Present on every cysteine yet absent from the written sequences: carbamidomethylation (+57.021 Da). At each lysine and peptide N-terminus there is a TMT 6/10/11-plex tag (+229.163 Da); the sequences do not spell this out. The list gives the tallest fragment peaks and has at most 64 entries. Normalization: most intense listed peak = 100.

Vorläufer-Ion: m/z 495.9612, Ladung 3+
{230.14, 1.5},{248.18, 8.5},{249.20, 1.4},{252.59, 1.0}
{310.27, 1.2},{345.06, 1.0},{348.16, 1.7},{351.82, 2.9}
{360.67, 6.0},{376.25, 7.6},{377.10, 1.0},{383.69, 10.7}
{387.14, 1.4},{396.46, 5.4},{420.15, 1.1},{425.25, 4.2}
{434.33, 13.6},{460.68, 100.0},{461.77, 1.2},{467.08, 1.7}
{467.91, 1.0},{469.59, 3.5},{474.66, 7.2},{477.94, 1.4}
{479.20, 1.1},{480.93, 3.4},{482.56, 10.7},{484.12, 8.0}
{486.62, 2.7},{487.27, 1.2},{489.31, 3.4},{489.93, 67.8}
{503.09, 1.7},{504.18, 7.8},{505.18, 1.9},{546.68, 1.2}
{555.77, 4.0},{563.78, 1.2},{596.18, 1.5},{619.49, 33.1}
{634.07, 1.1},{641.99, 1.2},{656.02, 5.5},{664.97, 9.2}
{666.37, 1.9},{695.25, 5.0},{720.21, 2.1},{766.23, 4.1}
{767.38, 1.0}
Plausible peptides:
#1 TPPAVATDQK: 0.99
Modified residues: only the fixed ones
Chemical formula: C60[13C]8H114N14[15N]2O20
Calculated monoisotopic mass: 1484.8604 Da
Error: +0.9 ppm
Bond coverage: 5 of 9
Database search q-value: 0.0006
Order not shown by the fragments: T1-V5
Annotated peaks: 489.93 precursor-H2O^3, 619.49 y3, 434.33 b7^2, 482.56 b8-H2O^2, 383.69 b6^2, 504.18 y2, 376.25 y1, 360.67 y4^2, 695.25 b5, 425.25 b7-H2O^2, 766.23 b6, 555.77 b9^2, 720.21 y4, 505.18 y2 iso1, 767.38 b6 iso1, 377.10 y1 iso1

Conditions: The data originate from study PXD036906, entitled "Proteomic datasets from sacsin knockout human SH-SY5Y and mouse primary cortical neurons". Species of origin: Mus musculus. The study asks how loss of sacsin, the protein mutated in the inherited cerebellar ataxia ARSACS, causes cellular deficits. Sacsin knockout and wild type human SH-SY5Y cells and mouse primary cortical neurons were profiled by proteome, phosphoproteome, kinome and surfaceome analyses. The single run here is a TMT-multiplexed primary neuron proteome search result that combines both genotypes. The digesting enzyme was trypsin. Fragmentation mode: CID. The fragment scans are low resolution (about ±0.5 m/z).